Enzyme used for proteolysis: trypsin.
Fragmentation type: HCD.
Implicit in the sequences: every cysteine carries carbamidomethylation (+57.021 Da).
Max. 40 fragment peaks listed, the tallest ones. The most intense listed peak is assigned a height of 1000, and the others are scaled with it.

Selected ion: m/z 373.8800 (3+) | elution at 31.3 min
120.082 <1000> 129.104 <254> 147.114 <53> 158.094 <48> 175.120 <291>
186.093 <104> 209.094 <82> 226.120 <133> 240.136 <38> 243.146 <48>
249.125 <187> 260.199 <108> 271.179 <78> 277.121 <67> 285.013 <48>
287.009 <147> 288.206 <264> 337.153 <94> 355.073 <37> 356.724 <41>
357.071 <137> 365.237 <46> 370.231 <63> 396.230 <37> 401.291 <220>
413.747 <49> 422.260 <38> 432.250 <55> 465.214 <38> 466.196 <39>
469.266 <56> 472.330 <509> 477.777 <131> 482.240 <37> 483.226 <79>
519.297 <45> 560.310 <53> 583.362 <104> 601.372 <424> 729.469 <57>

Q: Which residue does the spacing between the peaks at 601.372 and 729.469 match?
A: A residue mass of 128.095, that of lysine (K), matches the observed gap of 128.097.

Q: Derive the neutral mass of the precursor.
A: First m/z − 1.00728, then × 3: 1118.618 Da.

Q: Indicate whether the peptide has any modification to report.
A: None to report.

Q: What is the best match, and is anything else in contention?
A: FENKEALLR [99%]

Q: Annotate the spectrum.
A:
| m/z | ion |
|---|---|
| 175.120 | y1 |
| 288.206 | y2 |
| 401.291 | y3 |
| 472.330 | y4 |
| 601.372 | y5 |
| 729.469 | y6 |
| 365.237 | y6(2+) |
| 422.260 | y7(2+) |
| 277.121 | b2 |
| 158.094 | y1-NH3 |
| 271.179 | y2-NH3 |
| 583.362 | y5-H2O |
| 356.724 | y6-NH3(2+) |
| 413.747 | y7-NH3(2+) |
| 477.777 | y8-H2O(2+) |
| 249.125 | a2 |
| 243.146 | int NK |
| 120.082 | F immonium |

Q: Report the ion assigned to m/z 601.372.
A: Peak at m/z 601.372, assigned y5: the last 5 residues (EALLR), charge 1+.

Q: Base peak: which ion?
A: m/z 120.082 is identified as F immonium, representing the immonium ion of phenylalanine.